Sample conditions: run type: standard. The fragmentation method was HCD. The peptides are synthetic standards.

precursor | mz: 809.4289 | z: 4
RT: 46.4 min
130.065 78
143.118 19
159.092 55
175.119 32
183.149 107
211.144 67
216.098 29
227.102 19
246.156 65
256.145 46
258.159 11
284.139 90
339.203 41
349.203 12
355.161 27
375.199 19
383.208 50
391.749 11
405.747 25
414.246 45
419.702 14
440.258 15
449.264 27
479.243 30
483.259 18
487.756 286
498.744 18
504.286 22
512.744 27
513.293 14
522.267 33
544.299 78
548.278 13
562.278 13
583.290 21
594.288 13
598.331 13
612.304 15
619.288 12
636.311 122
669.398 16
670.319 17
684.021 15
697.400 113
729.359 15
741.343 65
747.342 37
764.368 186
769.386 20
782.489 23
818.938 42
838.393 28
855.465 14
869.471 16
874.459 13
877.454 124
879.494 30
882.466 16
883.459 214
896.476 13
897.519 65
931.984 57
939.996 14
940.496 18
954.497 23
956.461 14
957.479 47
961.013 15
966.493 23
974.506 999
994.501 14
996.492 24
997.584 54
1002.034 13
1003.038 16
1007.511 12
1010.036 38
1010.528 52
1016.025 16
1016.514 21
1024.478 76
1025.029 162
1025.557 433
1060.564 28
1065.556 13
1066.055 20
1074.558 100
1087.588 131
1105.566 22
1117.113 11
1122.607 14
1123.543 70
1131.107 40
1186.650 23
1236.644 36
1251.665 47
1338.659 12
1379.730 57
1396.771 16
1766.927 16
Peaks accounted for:
y1: 175.119
y2: 246.156
y3: 375.199
y4: 522.267
y5: 636.311
y6: 764.368
y7: 877.454
y8: 974.506
y8++: 487.756
y9: 1087.588
y9++: 544.299
y10: 1186.650
y18++: 1105.566
b4: 414.246
b6: 598.331
b7: 697.400
b7++: 349.203
b8++: 405.747
b9: 897.519
b9++: 449.264
b10++: 513.293
b12: 1251.665
b13: 1379.730
b15++: 818.938
b16++: 883.459
b17++: 931.984
b18++: 1025.029
b19++: 1074.558
b20++: 1131.107
y5-NH3: 619.288
y6-NH3: 747.342
y8-NH3: 957.479
y8-NH3++: 479.243
b9-H2O++: 440.258
b10-H2O++: 504.286
b16-H2O++: 874.459
b18-H2O++: 1016.025
b18-NH3++: 1016.514
b19-H2O++: 1065.556
a2: 143.118
internal-LP-CO: 183.149
internal-LP: 211.144
internal-SQ: 216.098
internal-PE: 227.102
internal-PW-CO: 256.145
internal-PW: 284.139
internal-PLQ: 339.203
internal-QPE: 355.161
internal-PWV: 383.208
internal-PEQK: 483.259
internal-PEQKE: 612.304
internal-PLQNFE: 729.359
internal-PEQKEE: 741.343
imm. W: 159.092
b19-H2O++ M+1: 1066.055
Candidate: GISRPSVISQPEQKEEPWVLPLQNFEAR
How sure: confident
Could also be: none close
Mods: none
Molecular formula: C145H228N40O44
Monoisotopic mass: 3233.6833 Da
Mass error: +1.0 ppm
Matched intensity: 73%
Order taken from the database: G1-R4, P5-S6, P11-E12, K14-E15